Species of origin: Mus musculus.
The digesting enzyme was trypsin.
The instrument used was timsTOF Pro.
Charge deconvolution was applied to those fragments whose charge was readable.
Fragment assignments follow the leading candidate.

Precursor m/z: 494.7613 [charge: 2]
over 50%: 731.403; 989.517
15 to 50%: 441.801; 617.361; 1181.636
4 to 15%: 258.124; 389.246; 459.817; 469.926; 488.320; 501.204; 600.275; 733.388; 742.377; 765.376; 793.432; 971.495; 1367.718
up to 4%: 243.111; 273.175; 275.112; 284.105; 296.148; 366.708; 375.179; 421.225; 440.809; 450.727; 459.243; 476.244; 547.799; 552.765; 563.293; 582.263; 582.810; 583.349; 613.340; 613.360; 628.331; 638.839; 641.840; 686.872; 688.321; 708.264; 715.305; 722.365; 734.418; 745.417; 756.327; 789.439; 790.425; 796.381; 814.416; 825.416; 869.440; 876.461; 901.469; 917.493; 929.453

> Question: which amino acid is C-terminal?
It is arginine (R).

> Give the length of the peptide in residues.
7 residues long.

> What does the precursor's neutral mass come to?
987.508 Da, obtained as 2 × (m/z − 1.00728).

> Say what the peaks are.
- b2, 258.124
- y2, 389.246
- y6-17^2+, 450.727
- y6^2+, 459.243
- y3, 488.320
- b4, 501.204
- b5-18, 582.263
- b5, 600.275
- y4, 617.361
- y5, 731.403
- b6, 814.416
- y6, 917.493

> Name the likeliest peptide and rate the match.
1. AWNEVK[hydroxyisobutyryl]R: 90%

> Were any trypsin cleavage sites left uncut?
Zero missed sites.

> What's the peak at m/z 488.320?
Identity of m/z 488.320: y3 - the last 3 residues (VKR), charge 1+.

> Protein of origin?
Glutamate carboxypeptidase 2 (Folh1, O35409), residues 726 to 732.